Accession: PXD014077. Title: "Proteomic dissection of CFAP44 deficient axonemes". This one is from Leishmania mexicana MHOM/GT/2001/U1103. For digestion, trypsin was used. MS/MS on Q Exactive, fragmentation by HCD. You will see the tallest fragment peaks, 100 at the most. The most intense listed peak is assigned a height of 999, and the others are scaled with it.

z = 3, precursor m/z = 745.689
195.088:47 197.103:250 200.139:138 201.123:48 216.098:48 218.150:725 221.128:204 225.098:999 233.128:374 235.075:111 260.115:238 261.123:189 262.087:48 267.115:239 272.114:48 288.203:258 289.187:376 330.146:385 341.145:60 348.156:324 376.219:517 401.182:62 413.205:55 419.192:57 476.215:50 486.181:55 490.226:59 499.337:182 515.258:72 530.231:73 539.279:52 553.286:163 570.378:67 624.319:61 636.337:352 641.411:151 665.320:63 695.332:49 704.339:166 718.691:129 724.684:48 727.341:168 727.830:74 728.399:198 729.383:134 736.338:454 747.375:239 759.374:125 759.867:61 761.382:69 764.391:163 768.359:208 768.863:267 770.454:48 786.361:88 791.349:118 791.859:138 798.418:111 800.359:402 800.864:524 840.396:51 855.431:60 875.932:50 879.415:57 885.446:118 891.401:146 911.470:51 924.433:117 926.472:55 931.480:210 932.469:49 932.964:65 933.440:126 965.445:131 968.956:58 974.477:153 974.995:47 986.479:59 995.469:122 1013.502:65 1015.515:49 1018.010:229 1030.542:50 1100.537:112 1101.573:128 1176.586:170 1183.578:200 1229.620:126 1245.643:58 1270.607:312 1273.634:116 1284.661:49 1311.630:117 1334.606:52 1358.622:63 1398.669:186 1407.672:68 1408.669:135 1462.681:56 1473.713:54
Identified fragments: 197.103 a2, 200.139 y2-H2O, 201.123 y2-NH3, 216.098 int(SAG), 218.150 y2, 225.098 b2, 235.075 b4-NH3++, 289.187 y3, 330.146 int(PYS-H2O), 341.145 int(DQP), 348.156 int(PYS), 376.219 y4, 413.205 int(PTVD), 419.192 int(PYSA), 476.215 int(QPYS), 486.181 b4, 490.226 int(PYSAA), 530.231 b10++, 539.279 y5, 636.337 y6, 727.341 b14-H2O++, 727.830 b14-NH3++, 736.338 b14++, 747.375 y7-NH3, 764.391 y7, 791.349 b15-H2O++, 791.859 b15-NH3++, 800.359 b15++, 800.864 b15++ isotope, 879.415 y8, 932.469 y18++, 932.964 y18++ isotope, 995.469 b10-CH4SO, 1176.586 y11, 1473.713 y14-NH3
Peptide call: HSM[+15.9949]NTSAGTRPTVDQPYSAAK
Assignment confidence: almost certain, 99%
Molecular formula: C92H147N29O34S | Matched intensity: 49% | Bond coverage: 11 of 20 | Protein: Uncharacterized protein (LMXM_04_0050, E9AJY9) | Position in protein: 346-366 | Species: Leishmania mexicana | Measured neutral mass: 2234.045 Da | Residues the ladder does not order: H1-S2, T5-R10, P11-V13, A20-K21